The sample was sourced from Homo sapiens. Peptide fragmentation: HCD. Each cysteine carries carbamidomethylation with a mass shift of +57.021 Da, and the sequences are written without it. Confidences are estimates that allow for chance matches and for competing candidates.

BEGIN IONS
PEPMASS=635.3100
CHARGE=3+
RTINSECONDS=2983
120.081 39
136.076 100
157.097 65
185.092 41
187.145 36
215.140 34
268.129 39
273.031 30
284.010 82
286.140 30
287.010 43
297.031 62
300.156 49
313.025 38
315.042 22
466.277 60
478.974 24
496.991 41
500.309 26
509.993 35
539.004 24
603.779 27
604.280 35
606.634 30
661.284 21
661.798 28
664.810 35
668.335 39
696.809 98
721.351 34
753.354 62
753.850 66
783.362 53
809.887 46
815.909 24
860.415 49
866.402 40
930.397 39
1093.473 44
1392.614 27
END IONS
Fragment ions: 466.277 (y3 +YRK), 668.335 (y5 +SD), 783.362 (y6 +D), 930.397 (y7 +M(ox)), 1093.473 (y8 +Y), 603.779 (y9++ +I), 661.284 (y10++ +D), 1392.614 (y11 +A), 696.809 (y11++), 753.354 (y12++ +L), 809.887 (y13++ +L), 860.415 (y14++ +T), 185.092 (b2 +SP), 286.140 (b3 +T), 866.402 (y7-CH4SO), 664.810 (y11-CH4SO++), 721.351 (y12-CH4SO++), 268.129 (b3-H2O), 157.097 (a2), 187.145 (int. TL-CO), 215.140 (int. TL), 300.156 (int. LAD), 136.076 (Imm-Y), 604.280 (y9++ iso1), 753.850 (y12++ iso1)
Matches:
1. SPTLLADIYM(ox)DSDYRK	firm
Intensity explained: 68%; Backbone bonds with an ion: 11 of 15; Residues whose order the peaks leave open: S1-P2, S12-D13, Y14-K16